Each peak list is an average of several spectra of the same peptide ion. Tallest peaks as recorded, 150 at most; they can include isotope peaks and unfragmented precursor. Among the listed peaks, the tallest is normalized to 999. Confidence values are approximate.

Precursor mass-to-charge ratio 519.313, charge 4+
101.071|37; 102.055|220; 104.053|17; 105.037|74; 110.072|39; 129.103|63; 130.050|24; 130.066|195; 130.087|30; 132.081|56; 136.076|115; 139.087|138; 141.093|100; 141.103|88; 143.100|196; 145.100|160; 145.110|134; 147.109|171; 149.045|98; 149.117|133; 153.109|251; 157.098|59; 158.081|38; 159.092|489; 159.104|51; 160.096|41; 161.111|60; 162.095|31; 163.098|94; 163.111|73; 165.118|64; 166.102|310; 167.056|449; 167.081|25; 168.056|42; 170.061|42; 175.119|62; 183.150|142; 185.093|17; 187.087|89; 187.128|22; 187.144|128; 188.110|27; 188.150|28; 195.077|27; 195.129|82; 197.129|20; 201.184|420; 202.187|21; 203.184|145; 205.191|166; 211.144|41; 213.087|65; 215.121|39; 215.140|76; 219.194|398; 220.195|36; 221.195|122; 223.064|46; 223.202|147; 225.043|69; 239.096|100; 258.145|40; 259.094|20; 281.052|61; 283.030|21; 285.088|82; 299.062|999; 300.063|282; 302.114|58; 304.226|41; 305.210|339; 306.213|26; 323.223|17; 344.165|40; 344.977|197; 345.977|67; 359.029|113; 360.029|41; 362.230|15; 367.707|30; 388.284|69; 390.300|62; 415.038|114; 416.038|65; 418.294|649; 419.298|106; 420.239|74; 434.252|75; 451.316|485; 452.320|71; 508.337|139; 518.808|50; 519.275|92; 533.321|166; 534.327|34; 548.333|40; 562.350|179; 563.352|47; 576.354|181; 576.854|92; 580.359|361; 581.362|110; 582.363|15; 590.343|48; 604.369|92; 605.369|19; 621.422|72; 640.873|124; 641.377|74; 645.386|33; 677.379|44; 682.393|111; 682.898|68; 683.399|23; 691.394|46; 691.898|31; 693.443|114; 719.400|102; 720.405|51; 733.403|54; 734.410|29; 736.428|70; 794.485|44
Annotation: 102.055 -> imm(E), 159.092 -> imm(W), 160.096 -> imm(W) isotope, 305.210 -> whole tag, 306.213 -> whole tag isotope, 390.300 -> a1, 418.294 -> b1, 419.298 -> b1 isotope, 451.316 -> y1, 452.320 -> y1 isotope, 562.350 -> y2-H2O, 563.352 -> y2-H2O isotope, 576.354 -> b4++, 576.854 -> b4++ isotope, 580.359 -> y2, 581.362 -> y2 isotope, 582.363 -> y2 2nd isotope, 604.369 -> b2, 605.369 -> b2 isotope, 640.873 -> b5++, 641.377 -> b5++ isotope, 677.379 -> int. DK[+304.2054]E, 682.393 -> b6-H2O++, 682.898 -> b6-H2O++ isotope, 683.399 -> b6-H2O++ 2nd isotope, 691.394 -> b6++, 691.898 -> b6++ isotope, 693.443 -> y3, 719.400 -> b3, 720.405 -> b3 isotope, 734.410 -> int. WDK[+304.2054], 794.485 -> y4
Putative IDs:
1. [+304.2054]-LWDK[+304.2054]ETLEK[+304.2054], probability 0.99
Modifications: an iTRAQ 8-plex tag on the N-terminus, an iTRAQ 8-plex tag on K4 and an iTRAQ 8-plex tag on K9
Chemical formula: C74[13C]21H156N21[15N]3O26
Monoisotopic mass: 2073.2238 Da
Matched intensity: 32%
Backbone bonds with an ion: 8 of 8
Taxon: Escherichia coli

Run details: Species sampled: Escherichia coli. For these spectra the fragmentation method was HCD.